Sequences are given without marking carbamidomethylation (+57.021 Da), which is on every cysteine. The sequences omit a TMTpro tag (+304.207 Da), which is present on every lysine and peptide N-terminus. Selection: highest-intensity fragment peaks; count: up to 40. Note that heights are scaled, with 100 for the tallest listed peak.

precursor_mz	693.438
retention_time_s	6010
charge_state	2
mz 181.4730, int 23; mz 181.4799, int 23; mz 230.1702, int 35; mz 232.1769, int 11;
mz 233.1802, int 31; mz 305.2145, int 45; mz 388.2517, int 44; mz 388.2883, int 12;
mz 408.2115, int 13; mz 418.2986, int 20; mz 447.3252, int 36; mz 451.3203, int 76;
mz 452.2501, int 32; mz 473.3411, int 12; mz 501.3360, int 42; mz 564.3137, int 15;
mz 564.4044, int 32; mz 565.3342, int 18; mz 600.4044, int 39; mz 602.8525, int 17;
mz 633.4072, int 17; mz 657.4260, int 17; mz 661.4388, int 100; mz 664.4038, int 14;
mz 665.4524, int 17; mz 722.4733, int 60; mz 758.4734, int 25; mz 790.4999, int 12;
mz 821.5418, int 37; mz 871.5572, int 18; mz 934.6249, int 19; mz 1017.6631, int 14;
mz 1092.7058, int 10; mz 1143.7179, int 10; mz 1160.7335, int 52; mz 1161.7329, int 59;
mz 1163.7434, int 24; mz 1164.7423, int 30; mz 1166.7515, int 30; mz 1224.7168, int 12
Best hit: M[+15.9949]IVGTLK [99%]
Calculated monoisotopic mass: 1384.8609 Da
Explained intensity: 51%
Bonds covered: 6 of 6
Precursor neutral mass: 1384.861 Da
Order taken from the database: none
Peak identities: 305.2145 intact tag | 451.3203 y1 | 452.2501 b1 | 501.3360 b2-CH4SO | 564.4044 y2 | 565.3342 b2 | 600.4044 b3-CH4SO | 657.4260 b4-CH4SO | 661.4388 precursor-CH4SO++ | 664.4038 b3 | 665.4524 y3 | 722.4733 y4 | 758.4734 b5-CH4SO | 821.5418 y5 | 871.5572 b6-CH4SO | 934.6249 y6

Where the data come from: The study's record names Homo sapiens and Mus musculus. Conditions of this sample: run type: fraction series; material: hippocampus; tmt channels: wild type and Crbn knockout mice (4 each); fraction: 10. The sample was digested using trypsin. Acquired on Orbitrap Eclipse with HCD.